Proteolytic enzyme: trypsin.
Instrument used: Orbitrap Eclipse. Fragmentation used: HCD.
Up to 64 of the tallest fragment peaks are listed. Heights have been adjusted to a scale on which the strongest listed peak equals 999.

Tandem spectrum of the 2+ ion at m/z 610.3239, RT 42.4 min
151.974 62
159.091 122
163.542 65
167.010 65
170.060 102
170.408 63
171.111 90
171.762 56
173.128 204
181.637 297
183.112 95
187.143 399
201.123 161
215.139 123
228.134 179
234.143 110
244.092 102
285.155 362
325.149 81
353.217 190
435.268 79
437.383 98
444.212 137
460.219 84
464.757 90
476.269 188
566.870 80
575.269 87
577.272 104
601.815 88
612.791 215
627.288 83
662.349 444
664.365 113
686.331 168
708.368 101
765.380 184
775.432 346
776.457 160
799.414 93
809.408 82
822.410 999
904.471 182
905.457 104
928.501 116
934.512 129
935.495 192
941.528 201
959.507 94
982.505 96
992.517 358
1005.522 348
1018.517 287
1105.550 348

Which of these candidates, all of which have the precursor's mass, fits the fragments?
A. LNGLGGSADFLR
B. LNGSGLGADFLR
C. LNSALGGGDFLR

Final answer: A, LNGLGGSADFLR. Matched b and y ions stand at 8 for A, 5 for B and 3 for C.

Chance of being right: 99%
Peak labels:
b2 228.134
b3 285.155
y3 435.268
p-NH3 2+ 601.815
y6 708.368
y7 765.380
y8 822.410
y9 935.495
y10 992.517